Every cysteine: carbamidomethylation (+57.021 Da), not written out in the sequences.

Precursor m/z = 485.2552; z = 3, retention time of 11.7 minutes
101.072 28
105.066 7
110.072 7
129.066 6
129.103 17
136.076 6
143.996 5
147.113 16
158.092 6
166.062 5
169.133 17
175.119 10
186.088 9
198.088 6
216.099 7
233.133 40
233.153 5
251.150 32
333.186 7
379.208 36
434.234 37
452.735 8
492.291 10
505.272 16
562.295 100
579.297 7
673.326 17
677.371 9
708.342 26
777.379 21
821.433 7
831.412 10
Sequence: LHQIGQSQGATSAR - secure, 99%
PTMs: none
Calculated monoisotopic mass: 1452.7433 Da
Precursor mass error: +0.3 ppm
Bonds covered: 9 of 13
Source protein: Protein tyrosine phosphatase (Pden_0216, A1AYI6)
Protein's organism: Paracoccus denitrificans
What each peak is:
175.12 y1
333.19 y3
434.23 y4
505.27 y5
562.30 y6
777.38 y8
251.15 b2
379.21 b3
492.29 b4
677.37 b6
158.09 y1-NH3
673.33 y7-NH3
129.07 internal GA
186.09 internal GQ
198.09 internal QS-H2O
216.10 internal QS
101.07 immonium Q
110.07 immonium H

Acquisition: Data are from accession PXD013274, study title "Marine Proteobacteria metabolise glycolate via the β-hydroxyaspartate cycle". Sample organism: Paracoccus denitrificans PD1222. Recorded for this sample: strain: PD1222; material: cells; time: mid-exponential phase; extract: SDS lysate, tryptic peptides (SP3). Proteolysis: trypsin. What were the spectra measured on? Q Exactive.